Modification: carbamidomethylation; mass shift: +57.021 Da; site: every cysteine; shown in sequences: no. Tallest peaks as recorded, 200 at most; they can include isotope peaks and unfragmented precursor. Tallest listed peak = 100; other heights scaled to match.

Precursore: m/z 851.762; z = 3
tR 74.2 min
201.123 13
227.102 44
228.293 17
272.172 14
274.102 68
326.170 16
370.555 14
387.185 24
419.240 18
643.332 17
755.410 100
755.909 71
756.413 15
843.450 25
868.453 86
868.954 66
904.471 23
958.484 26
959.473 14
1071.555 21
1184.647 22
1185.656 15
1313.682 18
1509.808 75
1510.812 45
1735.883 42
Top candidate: TVSGELCAPEPVELIDSLSHFPR
How sure: confident, 99%
Modifications: only the fixed ones; Elemental formula: C112H177N29O37S; Calculated mass: 2552.2581 Da; Matched intensity: 92%; Bond coverage: 11 of 22; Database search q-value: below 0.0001; Species: Caulobacter vibrioides
Peaks accounted for:
y13^2+: 755.410
y15^2+: 868.453
y13: 1509.808
y13^2+ 13C: 755.909
int. SGE: 274.102
y15^2+ 13C: 868.954
y13 13C: 1510.812
int. PE: 227.102
y15: 1735.883
y8: 958.484
y7: 843.450
int. SGEL: 387.185
y10: 1184.647
y9: 1071.555
y11: 1313.682
y3: 419.240
y5: 643.332
int. EPV: 326.170
y13^2+ 13C2: 756.413
y10 13C: 1185.656
y2: 272.172
b2: 201.123

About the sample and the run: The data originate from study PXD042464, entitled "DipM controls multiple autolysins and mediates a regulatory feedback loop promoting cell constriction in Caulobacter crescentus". The sample analysed here came from Caulobacter vibrioides. The sample: strain: NA1000 derivative; material: cells; extract: anti-FLAG co-immunoprecipitation after formaldehyde crosslinking. Digestion: trypsin. How were the spectra acquired? On Q Exactive Plus, using HCD.